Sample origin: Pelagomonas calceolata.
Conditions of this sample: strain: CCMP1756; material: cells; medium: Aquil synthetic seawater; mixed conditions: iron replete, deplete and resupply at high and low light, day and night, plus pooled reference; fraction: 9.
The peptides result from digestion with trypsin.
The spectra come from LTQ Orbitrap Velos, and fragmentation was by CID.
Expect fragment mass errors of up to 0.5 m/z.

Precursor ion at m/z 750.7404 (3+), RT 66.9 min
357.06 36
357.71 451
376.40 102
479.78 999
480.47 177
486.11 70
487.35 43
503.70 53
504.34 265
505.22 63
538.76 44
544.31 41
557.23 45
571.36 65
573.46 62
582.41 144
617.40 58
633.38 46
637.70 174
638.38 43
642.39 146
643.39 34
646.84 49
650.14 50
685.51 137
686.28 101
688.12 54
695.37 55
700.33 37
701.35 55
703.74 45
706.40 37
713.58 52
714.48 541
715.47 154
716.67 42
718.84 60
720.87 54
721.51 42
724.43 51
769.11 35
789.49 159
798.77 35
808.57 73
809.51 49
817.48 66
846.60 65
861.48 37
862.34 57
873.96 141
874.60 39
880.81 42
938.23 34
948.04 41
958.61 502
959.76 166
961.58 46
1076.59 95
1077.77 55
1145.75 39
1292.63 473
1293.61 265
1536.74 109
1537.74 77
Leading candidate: [TMT6plex]-VLEAFGDDSEPFPIQK[TMT6plex], confident
Chemical formula: C98[13C]8H162N20[15N]2O31; Order not shown by the fragments: V1-E3
Ions assigned: 376.40 [y1 +K[TMT6plex]] | 504.34 [y2 +Q] | 617.40 [y3 +I] | 714.48 [y4 +P] | 357.71 [y4^2+] | 861.48 [y5 +F] | 958.61 [y6 +P] | 479.78 [y6^2+] | 544.31 [y7^2+ +E] | 571.36 [b3 +[TMT6plex]-VLE] | 642.39 [b4 +A] | 789.49 [b5 +F] | 846.60 [b6 +G] | 1076.59 [b8 +DD] | 538.76 [b8^2+] | 582.41 [b9^2+ +S] | 1292.63 [b10 +E] | 646.84 [b10^2+] | 695.37 [b11^2+ +P] | 1536.74 [b12 +F] | 769.11 [b12^2+] | 817.48 [b13^2+ +P] | 873.96 [b14^2+ +I] | 938.23 [b15^2+ +Q] | 637.70 [b10-18^2+] | 505.22 [y2 isotope] | 643.39 [b4 isotope] | 715.47 [y4 isotope] | 959.76 [y6 isotope] | 1077.77 [b8 isotope] | 1293.61 [b10 isotope] | 1537.74 [b12 isotope]